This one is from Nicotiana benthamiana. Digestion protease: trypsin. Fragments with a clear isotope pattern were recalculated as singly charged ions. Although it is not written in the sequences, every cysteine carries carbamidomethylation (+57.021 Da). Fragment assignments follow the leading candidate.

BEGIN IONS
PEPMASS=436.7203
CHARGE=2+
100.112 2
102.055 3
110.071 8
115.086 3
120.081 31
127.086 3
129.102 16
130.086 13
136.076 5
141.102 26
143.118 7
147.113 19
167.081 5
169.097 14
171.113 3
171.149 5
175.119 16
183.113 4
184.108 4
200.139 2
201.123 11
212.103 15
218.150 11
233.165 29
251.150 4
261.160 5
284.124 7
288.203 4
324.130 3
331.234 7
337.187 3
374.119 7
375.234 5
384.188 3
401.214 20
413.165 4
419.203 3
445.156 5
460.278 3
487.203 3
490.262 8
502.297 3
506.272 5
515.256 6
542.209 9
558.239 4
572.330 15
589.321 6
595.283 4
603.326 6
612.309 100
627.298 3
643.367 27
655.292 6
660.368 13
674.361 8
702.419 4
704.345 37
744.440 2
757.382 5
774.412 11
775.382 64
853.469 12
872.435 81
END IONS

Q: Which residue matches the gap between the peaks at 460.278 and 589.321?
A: gap=129.043; residue=glutamate (E); residue mass=129.043

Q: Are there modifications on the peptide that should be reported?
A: No, nothing to report.

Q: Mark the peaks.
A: 147.113 y1 +K; 218.150 y2 +A; 331.234 y3 +L; 460.278 y4 +E; 589.321 y5 +E; 704.345 y6 +D; 775.382 y7 +A; 169.097 b2 +PA; 284.124 b3 +D; 413.165 b4 +E; 542.209 b5 +E; 655.292 b6 +L; 129.102 y1-H2O; 130.086 y1-NH3; 200.139 y2-H2O; 201.123 y2-NH3; 141.102 a2; 627.298 a6; 872.435 parent; 374.119 int. DEE; 445.156 int. ADEE; 487.203 int. DEEL; 102.055 imm E

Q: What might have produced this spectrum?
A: PADEELAK
Assignment confidence: 99%
Close rivals: nothing close

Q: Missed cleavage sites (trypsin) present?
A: Missed cleavages: none.